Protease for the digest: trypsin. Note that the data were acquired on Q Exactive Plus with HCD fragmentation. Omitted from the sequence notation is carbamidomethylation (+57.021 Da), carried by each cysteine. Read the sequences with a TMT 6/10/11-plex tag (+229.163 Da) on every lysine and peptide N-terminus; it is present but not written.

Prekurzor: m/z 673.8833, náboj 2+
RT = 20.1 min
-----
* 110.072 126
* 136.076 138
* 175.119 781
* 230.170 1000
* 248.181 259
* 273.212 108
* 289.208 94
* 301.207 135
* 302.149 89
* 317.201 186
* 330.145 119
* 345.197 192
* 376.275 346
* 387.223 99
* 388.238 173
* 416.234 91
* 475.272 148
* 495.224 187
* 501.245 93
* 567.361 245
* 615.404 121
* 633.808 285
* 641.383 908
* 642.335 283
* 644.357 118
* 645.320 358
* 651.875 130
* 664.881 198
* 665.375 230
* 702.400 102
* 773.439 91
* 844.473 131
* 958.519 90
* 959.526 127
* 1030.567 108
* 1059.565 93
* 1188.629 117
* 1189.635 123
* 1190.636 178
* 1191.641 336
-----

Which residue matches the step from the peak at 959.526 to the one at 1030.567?
Taking the difference yields 71.041, in agreement with alanine (A), residue mass 71.037.

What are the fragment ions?
y(1) at 175.119, y(9) at 959.526, y(10) at 1030.567, b(1) at 317.201, b(2) at 388.238, b(3) at 475.272, b(5) at 702.400, b(6) at 773.439, b(7) at 844.473, b(8) at 958.519, b(9) at 1059.565, a(1) at 289.208, precursor-H2O++ at 664.881, precursor-NH3++ at 665.375, tag ion at 230.170

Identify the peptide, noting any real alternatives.
SASINAANTIR (99%)

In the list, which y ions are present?
y1, y9 and y10.